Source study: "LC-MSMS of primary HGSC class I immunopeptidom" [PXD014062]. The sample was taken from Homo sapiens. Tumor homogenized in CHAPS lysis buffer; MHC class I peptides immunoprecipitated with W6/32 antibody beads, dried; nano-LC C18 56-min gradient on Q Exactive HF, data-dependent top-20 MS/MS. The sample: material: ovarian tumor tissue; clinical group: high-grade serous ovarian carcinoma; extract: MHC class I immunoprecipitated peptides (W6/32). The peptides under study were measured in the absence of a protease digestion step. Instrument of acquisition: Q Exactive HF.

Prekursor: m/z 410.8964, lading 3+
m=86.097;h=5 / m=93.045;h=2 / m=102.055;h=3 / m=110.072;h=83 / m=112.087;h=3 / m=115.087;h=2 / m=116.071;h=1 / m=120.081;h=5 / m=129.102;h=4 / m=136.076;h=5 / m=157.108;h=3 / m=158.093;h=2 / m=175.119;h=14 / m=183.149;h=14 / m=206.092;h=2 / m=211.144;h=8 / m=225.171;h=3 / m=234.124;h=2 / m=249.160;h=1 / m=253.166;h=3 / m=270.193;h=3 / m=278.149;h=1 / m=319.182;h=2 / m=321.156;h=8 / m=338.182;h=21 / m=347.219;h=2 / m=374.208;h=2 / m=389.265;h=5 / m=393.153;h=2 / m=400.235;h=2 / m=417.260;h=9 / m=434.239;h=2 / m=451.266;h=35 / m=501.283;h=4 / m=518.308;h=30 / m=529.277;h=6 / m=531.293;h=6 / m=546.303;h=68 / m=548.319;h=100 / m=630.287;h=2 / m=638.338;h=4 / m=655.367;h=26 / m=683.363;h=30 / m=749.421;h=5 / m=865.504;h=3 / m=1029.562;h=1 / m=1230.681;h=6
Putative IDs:
1) RLFEHPLYR (99%)
Mods: none
Molecular formula: C58H87N17O13
Monoisotopic mass: 1229.6669 Da
Share of listed intensity explained: 92%
Cleavages seen: 7 of 8
Protein match: Extracellular serine/threonine protein kinase FAM20C (FAM20C, Q8IXL6)
Location: 163-171
Protein's organism: Homo sapiens
Observed mass: 1229.667 Da
Stretches of unproven order: R1-L2
Peaks accounted for:
m/z 86.097: immonium L/I
m/z 102.055: immonium E
m/z 110.072: immonium H
m/z 112.087: immonium R-NH3
m/z 120.081: immonium F
m/z 136.076: immonium Y
m/z 157.108: y(1)-H2O
m/z 158.093: y(1)-NH3
m/z 175.119: y(1)
m/z 183.149: int PL-CO
m/z 211.144: int PL
m/z 253.166: b(2)-NH3
m/z 270.193: b(2)
m/z 321.156: y(2)-NH3
m/z 338.182: y(2)
m/z 374.208: int PLY
m/z 389.265: a(3)
m/z 400.235: b(3)-NH3
m/z 417.260: b(3)
m/z 434.239: y(3)-NH3
m/z 451.266: y(3)
m/z 518.308: a(4)
m/z 529.277: b(4)-NH3
m/z 531.293: y(4)-NH3
m/z 546.303: b(4)
m/z 548.319: y(4)
m/z 655.367: a(5)
m/z 683.363: b(5)
m/z 1230.681: precursor